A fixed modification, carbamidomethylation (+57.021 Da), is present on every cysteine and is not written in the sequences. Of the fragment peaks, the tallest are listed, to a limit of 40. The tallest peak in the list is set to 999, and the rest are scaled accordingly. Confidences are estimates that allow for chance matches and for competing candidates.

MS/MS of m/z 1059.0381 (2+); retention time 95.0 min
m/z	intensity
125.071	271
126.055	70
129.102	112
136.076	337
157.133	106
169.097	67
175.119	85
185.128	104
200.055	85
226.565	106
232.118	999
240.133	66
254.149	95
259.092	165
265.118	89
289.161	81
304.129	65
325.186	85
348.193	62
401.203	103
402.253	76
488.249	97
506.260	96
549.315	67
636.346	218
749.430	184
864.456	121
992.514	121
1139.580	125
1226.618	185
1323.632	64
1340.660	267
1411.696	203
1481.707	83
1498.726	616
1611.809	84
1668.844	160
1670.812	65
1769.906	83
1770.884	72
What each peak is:
y1: 175.119
y2: 289.161
y4: 549.315
y5: 636.346
y6: 749.430
y7: 864.456
y8: 992.514
y9: 1139.580
y10: 1226.618
y11: 1340.660
y12: 1411.696
y13: 1498.726
y14: 1611.809
y15: 1668.844
b2: 185.128
b3: 348.193
b5: 506.260
y11-NH3: 1323.632
b5-H2O: 488.249
a2: 157.133
internal YT: 265.118
imm(Y): 136.076
Candidate sequences:
1. ALYTGISANSFQDISFLNR [0.99]
Formula: C95H145N25O30
Error: +1.3 ppm
Explained intensity: 57%
Cleavages seen: 16 of 18
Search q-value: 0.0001
Stretches of unproven order: A1-L2, F16-L17

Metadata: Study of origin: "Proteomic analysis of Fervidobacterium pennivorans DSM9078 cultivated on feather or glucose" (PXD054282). The origin of the sample is Fervidobacterium pennivorans DSM 9078. Conditions of this sample: strain: DSM 9078; genome: CP003260. Peptides were generated by digestion with trypsin. Mass spectrometer used: Orbitrap Exploris 480.